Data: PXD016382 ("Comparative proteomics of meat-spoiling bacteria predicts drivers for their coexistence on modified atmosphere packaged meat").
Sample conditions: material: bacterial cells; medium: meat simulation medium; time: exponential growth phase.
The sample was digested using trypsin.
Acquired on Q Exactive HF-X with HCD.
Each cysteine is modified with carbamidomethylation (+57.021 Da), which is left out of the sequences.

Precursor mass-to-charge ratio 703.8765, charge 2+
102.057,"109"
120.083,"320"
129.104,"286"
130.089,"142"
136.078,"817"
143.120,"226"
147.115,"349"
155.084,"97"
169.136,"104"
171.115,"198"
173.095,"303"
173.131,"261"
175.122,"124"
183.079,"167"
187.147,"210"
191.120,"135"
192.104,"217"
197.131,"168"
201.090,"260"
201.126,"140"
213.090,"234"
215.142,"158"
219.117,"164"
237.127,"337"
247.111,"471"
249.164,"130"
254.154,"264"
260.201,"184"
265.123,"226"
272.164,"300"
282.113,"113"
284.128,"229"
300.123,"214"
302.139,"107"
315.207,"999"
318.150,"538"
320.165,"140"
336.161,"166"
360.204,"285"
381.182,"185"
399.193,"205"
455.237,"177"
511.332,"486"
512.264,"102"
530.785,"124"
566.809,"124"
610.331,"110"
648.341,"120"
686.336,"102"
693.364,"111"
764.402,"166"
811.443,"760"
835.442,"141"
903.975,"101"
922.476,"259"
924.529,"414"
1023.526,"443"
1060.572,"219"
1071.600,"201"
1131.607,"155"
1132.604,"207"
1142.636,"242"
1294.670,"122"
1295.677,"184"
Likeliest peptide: YTAFLGQDPVPAK
Probability: 99%
Molecular formula: C66H99N15O19
Bonds covered: 7 of 12
Matched peaks: 315.207 -> y3, 136.078 -> imm Y, 811.443 -> y8, 318.150 -> b3-H2O, 511.332 -> y5, 247.111 -> b2-H2O, 924.529 -> y9, 147.115 -> y1, 237.127 -> a2, 120.083 -> imm F, 173.095 -> int TA, 129.104 -> y1-H2O, 1142.636 -> y11, 213.090 -> int DP, 143.120 -> int LG-CO, 265.123 -> b2, 1071.600 -> y10, 171.115 -> int LG, 197.131 -> int PV, 336.161 -> b3, 219.117 -> int AF, 130.089 -> y1-NH3, 320.165 -> int TAF, 201.126 -> y2-NH3, 191.120 -> int AF-CO, 169.136 -> int PV-CO, 155.084 -> int TA-H2O